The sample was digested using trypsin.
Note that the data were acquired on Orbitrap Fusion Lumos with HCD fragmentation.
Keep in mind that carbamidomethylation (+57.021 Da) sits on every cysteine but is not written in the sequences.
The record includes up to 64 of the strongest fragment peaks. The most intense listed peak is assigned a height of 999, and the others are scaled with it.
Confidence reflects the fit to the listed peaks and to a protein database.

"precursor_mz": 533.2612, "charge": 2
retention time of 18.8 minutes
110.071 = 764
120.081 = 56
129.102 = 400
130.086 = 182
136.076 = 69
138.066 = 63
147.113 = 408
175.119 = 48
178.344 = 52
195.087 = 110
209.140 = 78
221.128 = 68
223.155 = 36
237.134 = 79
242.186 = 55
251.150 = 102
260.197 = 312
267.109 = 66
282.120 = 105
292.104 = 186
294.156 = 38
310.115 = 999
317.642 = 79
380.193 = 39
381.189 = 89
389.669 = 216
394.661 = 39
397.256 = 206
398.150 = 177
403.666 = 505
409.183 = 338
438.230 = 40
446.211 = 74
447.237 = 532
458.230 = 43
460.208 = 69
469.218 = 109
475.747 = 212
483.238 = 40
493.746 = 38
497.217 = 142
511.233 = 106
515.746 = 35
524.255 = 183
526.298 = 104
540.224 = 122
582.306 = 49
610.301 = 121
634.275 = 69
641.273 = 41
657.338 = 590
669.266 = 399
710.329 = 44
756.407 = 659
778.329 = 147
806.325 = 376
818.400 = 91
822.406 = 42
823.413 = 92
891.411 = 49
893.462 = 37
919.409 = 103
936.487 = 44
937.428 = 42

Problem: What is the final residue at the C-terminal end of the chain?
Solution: K, lysine.

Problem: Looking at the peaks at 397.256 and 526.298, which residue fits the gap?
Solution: Between the peaks lies a gap of 129.042, matching glutamate (E), for which the residue mass is 129.043.

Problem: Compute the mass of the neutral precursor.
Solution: From (m/z − 1.00728) × 2 we get 1064.508 Da.

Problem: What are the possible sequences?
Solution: DGHVMEHLK
How sure: 0.99
Alternative assignments: none found

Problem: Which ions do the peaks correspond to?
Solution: 147.11 [y1], 260.20 [y2], 397.26 [y3], 526.30 [y4], 657.34 [y5], 756.41 [y6], 893.46 [y7], 447.24 [y7++], 475.75 [y8++], 310.12 [b3], 409.18 [b4], 540.22 [b5], 669.27 [b6], 806.33 [b7], 403.67 [b7++], 919.41 [b8], 460.21 [b8++], 129.10 [y1-H2O], 130.09 [y1-NH3], 242.19 [y2-H2O], 438.23 [y7-H2O++], 292.10 [b3-H2O], 394.66 [b7-H2O++], 282.12 [a3], 381.19 [a4], 641.27 [a6], 778.33 [a7], 891.41 [a8], 524.26 [parent-H2O++], 195.09 [internal-GH], 209.14 [internal-HV-CO], 223.16 [internal-HL-CO], 237.13 [internal-HV], 251.15 [internal-HL], 267.11 [internal-EH], 294.16 [internal-GHV], 380.19 [internal-EHL], 398.15 [internal-MEH], 497.22 [internal-HVME], 511.23 [internal-MEHL], 110.07 [immonium H]